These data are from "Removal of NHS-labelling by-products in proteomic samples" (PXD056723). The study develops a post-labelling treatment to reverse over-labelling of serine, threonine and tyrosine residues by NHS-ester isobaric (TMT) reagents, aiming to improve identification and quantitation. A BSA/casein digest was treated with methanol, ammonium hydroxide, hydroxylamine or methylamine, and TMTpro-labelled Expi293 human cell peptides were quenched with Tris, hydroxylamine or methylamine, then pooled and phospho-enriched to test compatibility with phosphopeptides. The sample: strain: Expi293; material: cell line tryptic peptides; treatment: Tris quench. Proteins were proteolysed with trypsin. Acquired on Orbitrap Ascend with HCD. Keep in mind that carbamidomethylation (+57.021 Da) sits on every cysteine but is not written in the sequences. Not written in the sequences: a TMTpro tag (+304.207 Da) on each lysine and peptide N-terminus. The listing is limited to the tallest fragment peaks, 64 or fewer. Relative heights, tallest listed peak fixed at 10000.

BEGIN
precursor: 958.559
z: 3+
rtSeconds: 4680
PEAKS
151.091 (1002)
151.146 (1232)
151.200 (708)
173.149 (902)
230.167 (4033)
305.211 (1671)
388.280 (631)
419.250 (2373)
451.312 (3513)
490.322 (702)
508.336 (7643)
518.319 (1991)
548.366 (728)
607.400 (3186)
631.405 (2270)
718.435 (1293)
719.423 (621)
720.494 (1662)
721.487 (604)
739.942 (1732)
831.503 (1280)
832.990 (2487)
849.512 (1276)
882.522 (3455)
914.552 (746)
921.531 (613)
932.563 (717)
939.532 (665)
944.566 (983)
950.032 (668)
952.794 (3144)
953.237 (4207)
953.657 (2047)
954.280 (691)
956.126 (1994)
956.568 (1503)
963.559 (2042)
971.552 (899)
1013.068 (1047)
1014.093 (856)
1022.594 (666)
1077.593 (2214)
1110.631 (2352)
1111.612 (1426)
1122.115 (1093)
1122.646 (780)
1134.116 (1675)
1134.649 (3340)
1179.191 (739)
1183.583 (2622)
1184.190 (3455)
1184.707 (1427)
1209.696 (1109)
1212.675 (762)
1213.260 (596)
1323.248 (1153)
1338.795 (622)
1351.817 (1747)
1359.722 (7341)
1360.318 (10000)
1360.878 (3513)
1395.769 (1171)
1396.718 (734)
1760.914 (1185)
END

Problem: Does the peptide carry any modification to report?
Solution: No reportable modification.

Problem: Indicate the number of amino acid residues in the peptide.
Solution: Residue count: 18.

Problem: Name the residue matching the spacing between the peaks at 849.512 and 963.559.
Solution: Measured gap 114.047 versus residue mass 114.043: a match to asparagine (N).

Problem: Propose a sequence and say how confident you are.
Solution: NVLSLTNKGEVFNELVGK - 99%

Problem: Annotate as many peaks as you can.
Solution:
cleaved tag 305.21
b1 419.25
y1 451.31
a2 490.32
y2 508.34
b2 518.32
y3 607.40
b3 631.41
b4 718.44
y4 720.49
b8^2 739.94
b5 831.50
b10^2 832.99
y5 849.51
b11^2 882.52
y11^2 914.55
b6 932.56
y6 963.56
y12^2 971.55
b13^2 1013.07
b14^2 1077.59
y7 1110.63
y15^2 1122.12
b15^2 1134.12
y8 1209.70
y10 1395.77

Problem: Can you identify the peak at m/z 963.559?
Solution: mz=963.559; ion=y6; description=the last 6 residues (NELVGK), charge 1+

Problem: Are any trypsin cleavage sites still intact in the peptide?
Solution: missed=1; after K8.

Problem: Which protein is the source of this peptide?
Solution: Integrin beta-1 (ITGB1, P05556, Homo sapiens), residues 221 to 238.